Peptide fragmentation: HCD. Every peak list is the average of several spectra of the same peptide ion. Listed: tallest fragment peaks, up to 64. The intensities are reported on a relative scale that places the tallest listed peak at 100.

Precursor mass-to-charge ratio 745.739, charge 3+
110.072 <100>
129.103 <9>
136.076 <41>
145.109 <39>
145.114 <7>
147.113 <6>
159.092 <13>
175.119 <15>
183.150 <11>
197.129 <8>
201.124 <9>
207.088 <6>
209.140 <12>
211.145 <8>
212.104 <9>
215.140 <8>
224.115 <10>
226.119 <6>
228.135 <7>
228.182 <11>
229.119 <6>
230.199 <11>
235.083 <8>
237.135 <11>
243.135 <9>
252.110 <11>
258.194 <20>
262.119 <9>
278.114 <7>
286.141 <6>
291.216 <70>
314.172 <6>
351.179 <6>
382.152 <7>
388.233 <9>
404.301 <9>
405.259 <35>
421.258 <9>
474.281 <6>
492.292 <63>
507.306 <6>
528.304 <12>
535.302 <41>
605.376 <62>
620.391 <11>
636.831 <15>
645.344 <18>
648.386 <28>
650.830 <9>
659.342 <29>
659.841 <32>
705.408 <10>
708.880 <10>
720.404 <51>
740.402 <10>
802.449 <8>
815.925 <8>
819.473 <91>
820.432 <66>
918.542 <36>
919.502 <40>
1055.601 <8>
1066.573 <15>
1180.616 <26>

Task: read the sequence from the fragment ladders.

In neutral form, the 3+ precursor at m/z 745.739 has a mass of 2234.195 Da.

From the C-terminus, the y series, with water plus one proton (19.018) as its origin:
y1 291.216: +272.198 = K(+144.10)
y2 405.259: +114.043 = N
y3 492.292: +87.033 = S
y4 605.376: +113.084 = L/I
y5 720.404: +115.028 = D
y6 819.473: +99.069 = V
y7 918.542: +99.069 = V
y8 1055.601: +137.059 = H
From the last y ion up to MH+: 1179.60 = an unread stretch

b series, reading in from the N-terminus, initial value a proton (1.007):
b1 258.194: +257.187 = L/I with the terminal +144.10
b2 421.258: +163.064 = Y
b3 535.302: +114.044 = N
b4 648.386: +113.084 = L/I
b5 705.408: +57.022 = G
b6 820.432: +115.024 = D
b7 919.502: +99.070 = V
b8 1066.573: +147.071 = F
b9 1180.616: +114.043 = N

The peptide assignment is [iTRAQ4plex]-LYNLGDVFNHVVDISNK[iTRAQ4plex], for which the calculated mass is 2234.194 Da. Caveat: nothing in these steps tells L from I.

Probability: 0.99
Identified fragments: imm(H) 110.07, imm(Y) 136.08, cleaved tag 145.11, internal IS 201.12, internal HV-28 209.14, internal NH-28 224.12, internal NL 228.14, internal DI 229.12, a1 230.20, internal HV 237.14, internal NH 252.11, b1 258.19, internal FN 262.12, internal YN 278.11, internal LGD 286.14, y1 291.22, internal VVD 314.17, internal NHV 351.18, y2-17 388.23, y2 405.26, b2 421.26, y3-18 474.28, y3 492.29, a3 507.31, y8^2 528.30, b3 535.30, y4 605.38, a4 620.39, b4 648.39, b10-17^2 650.83, b10^2 659.34, b10^2 isotope 659.84, b5 705.41, b11^2 708.88, y5 720.40, b13^2 815.93, y6 819.47, b6 820.43, y7 918.54, b7 919.50, y8 1055.60, b8 1066.57, b9 1180.62